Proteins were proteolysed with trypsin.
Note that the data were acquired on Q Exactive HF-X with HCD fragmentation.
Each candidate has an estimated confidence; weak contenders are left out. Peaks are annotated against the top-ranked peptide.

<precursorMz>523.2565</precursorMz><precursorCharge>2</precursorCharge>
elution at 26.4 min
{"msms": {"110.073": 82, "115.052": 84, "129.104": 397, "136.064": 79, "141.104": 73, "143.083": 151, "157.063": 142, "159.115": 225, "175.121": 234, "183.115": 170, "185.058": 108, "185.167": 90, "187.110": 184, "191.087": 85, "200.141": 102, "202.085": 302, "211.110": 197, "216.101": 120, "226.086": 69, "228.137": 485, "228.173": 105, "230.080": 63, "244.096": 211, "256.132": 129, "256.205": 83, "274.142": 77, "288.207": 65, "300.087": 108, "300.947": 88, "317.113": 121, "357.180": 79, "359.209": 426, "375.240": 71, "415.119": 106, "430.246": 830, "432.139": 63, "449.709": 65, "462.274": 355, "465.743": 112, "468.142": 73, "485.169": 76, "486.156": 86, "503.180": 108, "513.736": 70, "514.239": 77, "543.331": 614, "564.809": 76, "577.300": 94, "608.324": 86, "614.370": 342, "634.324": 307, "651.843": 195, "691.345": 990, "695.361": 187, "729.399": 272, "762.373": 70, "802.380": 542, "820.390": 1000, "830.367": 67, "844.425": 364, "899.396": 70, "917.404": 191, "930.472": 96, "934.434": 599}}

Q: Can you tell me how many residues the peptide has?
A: It contains 10 residues.

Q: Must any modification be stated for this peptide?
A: The answer is no.

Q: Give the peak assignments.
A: 430.246 y4; 543.331 y5; 359.209 y3; 844.425 y8; 614.370 y6; 202.085 b2; 729.399 y7; 175.121 y1; 256.132 internal APS; 317.113 b3; 185.058 b2-17; 300.087 b3-17; 503.180 b5; 415.119 b4-17; 486.156 b5-17; 485.169 b5-18; 432.139 b4

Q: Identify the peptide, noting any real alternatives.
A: SNDDAIAPSR
Probability correct: 0.99

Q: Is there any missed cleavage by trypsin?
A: No.

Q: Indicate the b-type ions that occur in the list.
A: b2, b3, b4 and b5.

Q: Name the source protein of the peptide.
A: Large ribosomal subunit protein uL10 (rplJ, A0AB35G161, Leuconostoc gelidum), residues 86 to 95 (not unique: other genes encoding it, 1).